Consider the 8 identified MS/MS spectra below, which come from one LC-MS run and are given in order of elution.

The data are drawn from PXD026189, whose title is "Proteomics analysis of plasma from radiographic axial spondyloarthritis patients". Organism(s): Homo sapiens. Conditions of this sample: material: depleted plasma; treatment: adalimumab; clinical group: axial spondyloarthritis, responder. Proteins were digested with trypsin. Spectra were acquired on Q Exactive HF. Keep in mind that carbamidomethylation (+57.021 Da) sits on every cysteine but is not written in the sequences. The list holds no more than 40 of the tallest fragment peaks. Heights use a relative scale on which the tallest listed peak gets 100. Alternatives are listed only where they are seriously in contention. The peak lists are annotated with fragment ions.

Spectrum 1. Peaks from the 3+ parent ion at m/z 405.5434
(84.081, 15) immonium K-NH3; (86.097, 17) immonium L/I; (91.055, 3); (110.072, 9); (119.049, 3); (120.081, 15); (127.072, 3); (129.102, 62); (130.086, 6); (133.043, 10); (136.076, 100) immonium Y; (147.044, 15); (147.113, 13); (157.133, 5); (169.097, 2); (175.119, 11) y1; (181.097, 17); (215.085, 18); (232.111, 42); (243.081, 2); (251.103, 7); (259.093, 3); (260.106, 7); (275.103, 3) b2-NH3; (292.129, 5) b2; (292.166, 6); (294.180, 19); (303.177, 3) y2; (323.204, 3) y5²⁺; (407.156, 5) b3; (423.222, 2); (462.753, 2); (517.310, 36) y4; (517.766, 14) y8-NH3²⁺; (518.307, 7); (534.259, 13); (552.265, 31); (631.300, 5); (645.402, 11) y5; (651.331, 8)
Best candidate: YQDYKITQR (99%)
PTMs: none; Species: Homo sapiens

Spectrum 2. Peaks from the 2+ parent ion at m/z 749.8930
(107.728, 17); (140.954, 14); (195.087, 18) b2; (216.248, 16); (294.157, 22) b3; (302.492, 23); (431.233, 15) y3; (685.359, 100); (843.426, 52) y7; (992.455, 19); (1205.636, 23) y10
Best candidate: GHVSFKPSLDQQR (90%)
PTMs: none; Species: Homo sapiens

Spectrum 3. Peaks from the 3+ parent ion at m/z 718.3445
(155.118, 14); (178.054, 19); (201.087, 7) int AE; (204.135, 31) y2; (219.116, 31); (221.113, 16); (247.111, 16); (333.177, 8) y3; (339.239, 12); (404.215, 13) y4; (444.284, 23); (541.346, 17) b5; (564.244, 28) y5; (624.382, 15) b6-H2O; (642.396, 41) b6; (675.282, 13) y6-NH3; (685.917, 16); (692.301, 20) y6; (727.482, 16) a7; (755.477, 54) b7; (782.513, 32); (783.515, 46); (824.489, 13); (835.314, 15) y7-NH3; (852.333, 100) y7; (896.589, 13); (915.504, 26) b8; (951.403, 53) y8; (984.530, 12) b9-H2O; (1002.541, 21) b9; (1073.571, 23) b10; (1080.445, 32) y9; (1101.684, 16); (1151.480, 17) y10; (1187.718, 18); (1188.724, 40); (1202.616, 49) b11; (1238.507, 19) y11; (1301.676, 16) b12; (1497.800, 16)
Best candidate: SRLLATLCSAEVCQCAEGK (99%)
PTMs: only the fixed ones

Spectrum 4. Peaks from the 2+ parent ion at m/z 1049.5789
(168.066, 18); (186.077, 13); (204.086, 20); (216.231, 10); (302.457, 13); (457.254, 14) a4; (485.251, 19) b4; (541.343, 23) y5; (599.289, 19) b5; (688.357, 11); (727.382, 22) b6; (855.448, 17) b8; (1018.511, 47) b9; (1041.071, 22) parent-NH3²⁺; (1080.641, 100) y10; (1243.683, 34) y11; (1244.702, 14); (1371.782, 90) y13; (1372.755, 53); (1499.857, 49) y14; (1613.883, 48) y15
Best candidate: VTFHNKGAYPLSIEPIGVR (90%)
PTMs: none; Species: Homo sapiens

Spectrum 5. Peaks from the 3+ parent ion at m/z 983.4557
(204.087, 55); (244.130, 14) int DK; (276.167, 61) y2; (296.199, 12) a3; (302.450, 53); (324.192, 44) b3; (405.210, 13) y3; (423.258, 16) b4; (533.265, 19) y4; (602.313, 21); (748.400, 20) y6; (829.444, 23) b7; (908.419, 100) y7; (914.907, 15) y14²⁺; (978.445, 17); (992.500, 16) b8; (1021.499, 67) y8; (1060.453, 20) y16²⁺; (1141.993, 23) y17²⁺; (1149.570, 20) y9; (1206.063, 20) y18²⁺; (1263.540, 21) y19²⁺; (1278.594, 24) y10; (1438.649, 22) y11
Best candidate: (pyro)-QIVVDKYYQENFCEQICSKQETR (99%)
PTMs: cyclisation to pyroglutamate on the N-terminus; Species: Homo sapiens

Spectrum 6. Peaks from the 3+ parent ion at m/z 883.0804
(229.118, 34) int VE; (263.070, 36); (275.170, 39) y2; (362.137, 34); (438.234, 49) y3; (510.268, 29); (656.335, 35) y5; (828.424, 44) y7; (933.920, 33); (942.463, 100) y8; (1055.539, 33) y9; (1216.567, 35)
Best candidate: CKGLLGGGVSVEDCCLNTAFAYQK (90%)
PTMs: only the fixed ones; Species: Homo sapiens

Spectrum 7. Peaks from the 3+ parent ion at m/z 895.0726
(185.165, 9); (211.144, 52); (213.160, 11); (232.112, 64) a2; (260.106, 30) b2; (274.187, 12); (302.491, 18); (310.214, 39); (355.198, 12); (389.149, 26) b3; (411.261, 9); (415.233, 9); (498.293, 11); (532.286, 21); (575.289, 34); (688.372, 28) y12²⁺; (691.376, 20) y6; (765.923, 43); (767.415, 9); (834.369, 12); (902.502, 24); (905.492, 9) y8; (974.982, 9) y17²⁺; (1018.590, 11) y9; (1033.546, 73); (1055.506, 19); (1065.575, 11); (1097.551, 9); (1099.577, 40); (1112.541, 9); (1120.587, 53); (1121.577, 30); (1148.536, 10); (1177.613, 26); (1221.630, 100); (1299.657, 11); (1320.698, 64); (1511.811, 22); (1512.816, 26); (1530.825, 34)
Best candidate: CVEADCGQMQEELDLTISAETRK (90%)
PTMs: only the fixed ones; Species: Homo sapiens

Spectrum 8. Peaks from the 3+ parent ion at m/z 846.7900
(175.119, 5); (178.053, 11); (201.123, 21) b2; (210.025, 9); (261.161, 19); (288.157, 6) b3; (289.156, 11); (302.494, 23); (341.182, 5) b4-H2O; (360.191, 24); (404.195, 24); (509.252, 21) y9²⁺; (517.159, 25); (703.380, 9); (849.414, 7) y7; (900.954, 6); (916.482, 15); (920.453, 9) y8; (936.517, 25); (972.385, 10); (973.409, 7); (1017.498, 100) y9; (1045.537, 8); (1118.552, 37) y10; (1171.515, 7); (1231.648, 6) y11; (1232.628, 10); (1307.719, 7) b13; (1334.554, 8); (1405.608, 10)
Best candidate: SISAALEHKVSALLTPAEQTGTWK (90%)
PTMs: none; Species: Homo sapiens